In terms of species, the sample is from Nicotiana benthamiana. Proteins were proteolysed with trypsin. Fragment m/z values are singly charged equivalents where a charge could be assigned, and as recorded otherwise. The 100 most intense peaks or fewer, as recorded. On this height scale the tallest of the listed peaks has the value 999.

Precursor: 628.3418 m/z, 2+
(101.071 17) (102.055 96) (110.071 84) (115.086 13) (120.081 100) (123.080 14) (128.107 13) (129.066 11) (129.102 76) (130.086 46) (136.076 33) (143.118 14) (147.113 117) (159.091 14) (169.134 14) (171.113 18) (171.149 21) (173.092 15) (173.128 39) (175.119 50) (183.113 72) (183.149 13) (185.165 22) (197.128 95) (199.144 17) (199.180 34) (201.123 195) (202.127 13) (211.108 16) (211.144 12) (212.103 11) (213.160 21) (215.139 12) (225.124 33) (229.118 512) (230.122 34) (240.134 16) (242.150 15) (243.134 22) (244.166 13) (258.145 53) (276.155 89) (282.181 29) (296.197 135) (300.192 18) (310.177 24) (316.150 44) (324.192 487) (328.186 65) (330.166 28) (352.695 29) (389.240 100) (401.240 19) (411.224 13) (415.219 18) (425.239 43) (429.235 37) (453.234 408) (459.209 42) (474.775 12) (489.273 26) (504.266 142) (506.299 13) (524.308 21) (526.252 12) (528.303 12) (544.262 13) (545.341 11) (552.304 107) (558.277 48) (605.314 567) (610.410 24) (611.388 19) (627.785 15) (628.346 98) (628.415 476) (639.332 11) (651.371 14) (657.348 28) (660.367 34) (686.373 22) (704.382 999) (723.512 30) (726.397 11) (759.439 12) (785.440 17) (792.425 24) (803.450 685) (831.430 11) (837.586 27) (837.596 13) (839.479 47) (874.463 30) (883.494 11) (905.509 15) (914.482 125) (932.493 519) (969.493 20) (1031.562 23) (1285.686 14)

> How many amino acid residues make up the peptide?
11 residues long.

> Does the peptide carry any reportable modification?
Yes. Present: cyclisation to pyroglutamate on the N-terminus.

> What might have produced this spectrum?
{"[Gln->pyro-Glu]-QIVEVVTDLEK": "99%"}

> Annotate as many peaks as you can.
Q immonium = 101.071 | E immonium = 102.055 | y1-H2O+ = 129.102 | y1-NH3+ = 130.086 | y1+ = 147.113 | internal-VV-CO = 171.149 | internal-VT-CO = 173.128 | internal-VT-H2O = 183.113 | internal-IV-CO = 185.165 | a2+ = 197.128 | internal-VV = 199.144 | internal-VT = 201.123 | internal-VT isotope = 202.127 | internal-VE-H2O = 211.108 | internal-IV = 213.160 | internal-LE-CO = 215.139 | b2+ = 225.124 | internal-VE = 229.118 | internal-VE isotope = 230.122 | internal-LE = 243.134 | y2-H2O+ = 258.145 | y2+ = 276.155 | internal-VVT-H2O = 282.181 | a3+ = 296.197 | internal-VVT = 300.192 | internal-VEV-H2O = 310.177 | internal-VTD = 316.150 | b3+ = 324.192 | internal-VEV = 328.186 | internal-TDL = 330.166 | y6++ = 352.695 | y3+ = 389.240 | internal-VVTD = 415.219 | a4+ = 425.239 | internal-EVVT = 429.235 | b4+ = 453.234 | internal-TDLE = 459.209 | y4+ = 504.266 | a5+ = 524.308 | b5+ = 552.304 | y5+ = 605.314 | precursor++ = 628.346 | b6+ = 651.371 | y6-H2O+ = 686.373 | y6+ = 704.382 | y7-H2O+ = 785.440 | y7+ = 803.450 | y8-H2O+ = 914.482 | y8+ = 932.493 | y9+ = 1031.562